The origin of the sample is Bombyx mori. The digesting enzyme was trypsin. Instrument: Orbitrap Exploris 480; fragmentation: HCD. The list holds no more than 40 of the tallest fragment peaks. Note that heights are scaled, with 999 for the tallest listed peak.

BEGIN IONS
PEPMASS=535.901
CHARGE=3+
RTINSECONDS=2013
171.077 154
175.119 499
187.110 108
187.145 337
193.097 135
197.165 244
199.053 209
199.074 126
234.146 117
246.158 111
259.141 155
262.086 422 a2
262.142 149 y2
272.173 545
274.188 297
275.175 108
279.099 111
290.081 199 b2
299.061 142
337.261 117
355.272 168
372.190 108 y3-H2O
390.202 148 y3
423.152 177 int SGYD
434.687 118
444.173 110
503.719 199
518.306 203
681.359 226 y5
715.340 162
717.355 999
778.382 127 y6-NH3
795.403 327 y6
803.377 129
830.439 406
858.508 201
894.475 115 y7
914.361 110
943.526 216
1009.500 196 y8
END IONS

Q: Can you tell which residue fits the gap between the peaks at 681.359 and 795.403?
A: A difference of 114.044 is observed; it matches asparagine (N), residue mass 114.043.

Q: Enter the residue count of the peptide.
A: Length: 13 residues.

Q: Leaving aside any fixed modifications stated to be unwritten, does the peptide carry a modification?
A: Reportable modification: yes; carbamidomethylation on C1.

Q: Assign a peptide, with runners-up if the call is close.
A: C(cam)ESGYDVNYKQDK, 99%

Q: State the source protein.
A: Cathepsin B (Q9BLI9), residues 213 to 225.

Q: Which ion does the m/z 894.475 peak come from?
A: The m/z 894.475 peak is y7, meaning the last 7 residues (VNYKQDK), charge 1+.

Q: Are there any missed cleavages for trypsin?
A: Yes: after K10 (1 in all).